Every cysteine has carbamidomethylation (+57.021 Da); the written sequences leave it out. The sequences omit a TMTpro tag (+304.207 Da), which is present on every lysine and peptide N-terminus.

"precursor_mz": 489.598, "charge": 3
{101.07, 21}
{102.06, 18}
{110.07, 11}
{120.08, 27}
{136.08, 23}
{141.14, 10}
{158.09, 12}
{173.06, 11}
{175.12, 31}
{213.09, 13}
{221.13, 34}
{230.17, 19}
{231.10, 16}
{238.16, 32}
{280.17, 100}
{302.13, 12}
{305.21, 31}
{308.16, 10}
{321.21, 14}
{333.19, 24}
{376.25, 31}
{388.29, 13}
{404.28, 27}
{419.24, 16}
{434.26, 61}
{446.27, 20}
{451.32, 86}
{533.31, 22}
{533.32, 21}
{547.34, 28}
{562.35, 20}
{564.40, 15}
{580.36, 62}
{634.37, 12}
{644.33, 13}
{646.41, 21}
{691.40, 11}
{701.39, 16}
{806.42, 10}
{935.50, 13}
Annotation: y1 (175.12); y3 (333.19); y4 (446.27); y5 (533.31); b1 (434.26); b2 (547.34); b3 (634.37); b4 (691.40); b5 (806.42); y1-17 (158.09); y6-17 (644.33); Q immonium (101.07); E immonium (102.06); tag ion (305.21)
First choice: ELSGDQSLTGR
Posterior probability: 99%
PTMs: only the fixed ones; Molecular formula: C54[13C]7H104N16[15N]2O23; Theoretical neutral mass: 1465.7697 Da; Share of listed intensity explained: 32%; Backbone bonds with an ion: 9 of 10; Residues whose order the peaks leave open: T9-G10

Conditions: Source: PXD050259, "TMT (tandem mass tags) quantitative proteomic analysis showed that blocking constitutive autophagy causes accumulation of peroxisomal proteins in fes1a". Organism: Arabidopsis thaliana. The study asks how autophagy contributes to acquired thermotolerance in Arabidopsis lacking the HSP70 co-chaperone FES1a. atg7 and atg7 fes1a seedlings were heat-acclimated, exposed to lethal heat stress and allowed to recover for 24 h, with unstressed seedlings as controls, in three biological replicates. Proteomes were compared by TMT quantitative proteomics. Experimental condition: material: seedlings; medium: MS solid medium. enzyme=trypsin. Spectra from Q Exactive HF, fragmentation method HCD.